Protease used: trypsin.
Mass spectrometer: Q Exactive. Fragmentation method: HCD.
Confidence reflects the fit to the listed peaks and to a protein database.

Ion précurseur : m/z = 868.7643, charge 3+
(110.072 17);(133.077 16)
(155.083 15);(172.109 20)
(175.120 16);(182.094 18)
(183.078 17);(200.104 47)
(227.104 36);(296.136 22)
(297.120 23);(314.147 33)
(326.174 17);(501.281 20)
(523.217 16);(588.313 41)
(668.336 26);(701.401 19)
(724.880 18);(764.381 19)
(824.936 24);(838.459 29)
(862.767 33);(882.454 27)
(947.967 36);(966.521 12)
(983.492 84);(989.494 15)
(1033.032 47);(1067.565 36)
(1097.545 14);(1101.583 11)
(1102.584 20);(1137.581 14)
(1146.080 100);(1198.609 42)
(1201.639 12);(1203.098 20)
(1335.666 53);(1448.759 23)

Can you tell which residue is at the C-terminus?
Arginine (R).

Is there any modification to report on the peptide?
Negative.

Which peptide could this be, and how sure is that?
QANPEVAMDSIIHMTQHISPTQR 99%

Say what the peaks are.
y1 (175.12), y4 (501.28), y5 (588.31), y6 (701.40), y7 (838.46), y8 (966.52), y9 (1067.57), y10 (1198.61), y11 (1335.67), y11^2 (668.34), y12 (1448.76), y12^2 (724.88), y14^2 (824.94), y15^2 (882.45), y16^2 (947.97), y17^2 (983.49), y18^2 (1033.03), y19^2 (1097.55), y20^2 (1146.08), y20^3 (764.38), y21^2 (1203.10), b2 (200.10), b3 (314.15), b2-18 (182.09), b2-17 (183.08), b3-18 (296.14), b3-17 (297.12), b5-17 (523.22), a2 (172.11), prec-18^3 (862.77), internal-PE (227.10), internal-PEV (326.17), H immonium (110.07)